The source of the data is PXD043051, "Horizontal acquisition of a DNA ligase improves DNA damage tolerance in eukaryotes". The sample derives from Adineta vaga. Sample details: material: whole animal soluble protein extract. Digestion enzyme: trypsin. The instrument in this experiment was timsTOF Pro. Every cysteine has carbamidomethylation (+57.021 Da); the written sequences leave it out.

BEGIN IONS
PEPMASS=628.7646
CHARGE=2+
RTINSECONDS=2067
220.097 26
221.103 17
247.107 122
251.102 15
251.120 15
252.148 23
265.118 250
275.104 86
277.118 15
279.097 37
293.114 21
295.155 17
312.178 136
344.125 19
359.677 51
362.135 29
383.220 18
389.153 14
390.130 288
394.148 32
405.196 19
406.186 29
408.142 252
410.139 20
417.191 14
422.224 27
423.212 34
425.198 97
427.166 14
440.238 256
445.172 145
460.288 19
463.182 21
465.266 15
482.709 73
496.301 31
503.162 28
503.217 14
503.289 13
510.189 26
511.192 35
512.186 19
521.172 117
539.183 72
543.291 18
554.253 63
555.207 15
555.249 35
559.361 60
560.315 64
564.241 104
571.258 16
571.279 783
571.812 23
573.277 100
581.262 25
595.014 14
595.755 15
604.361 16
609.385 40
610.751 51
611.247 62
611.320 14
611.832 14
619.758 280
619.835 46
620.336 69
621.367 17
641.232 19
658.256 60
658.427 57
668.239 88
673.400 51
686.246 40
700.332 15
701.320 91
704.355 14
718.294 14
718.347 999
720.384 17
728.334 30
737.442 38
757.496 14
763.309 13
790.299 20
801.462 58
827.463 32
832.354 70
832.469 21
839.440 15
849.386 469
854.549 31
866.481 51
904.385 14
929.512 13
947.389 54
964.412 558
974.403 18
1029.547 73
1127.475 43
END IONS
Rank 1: EYDMFMQHR, probability 99%
PTMs: none; Chemical formula: C54H77N15O16S2; Theoretical neutral mass: 1255.5114 Da; Precursor error: +2.6 ppm; Matched intensity: 72%; Bond coverage: 7 of 8; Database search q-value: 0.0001; Precursor neutral mass: 1255.515 Da; Residues whose order the peaks leave open: H8-R9
Fragment matches: 251.102 int YD-CO, 265.118 a2+, 275.104 b2-H2O+, 279.097 int YD, 293.114 b2+, 295.155 y2-NH3+, 312.178 y2+, 359.677 y5++, 390.130 b3-H2O+, 408.142 b3+, 410.139 int YDM, 422.224 y3-H2O+, 423.212 y3-NH3+, 425.198 y6++, 440.238 y3+, 482.709 y7++, 521.172 b4-H2O+, 539.183 b4+, 554.253 y4-NH3+, 564.241 y8++, 571.279 y4+, 619.758 prec-H2O++, 658.256 a5+, 668.239 b5-H2O+, 686.246 b5+, 701.320 y5-NH3+, 718.347 y5+, 832.354 y6-NH3+, 849.386 y6+, 947.389 y7-NH3+, 964.412 y7+, 1127.475 y8+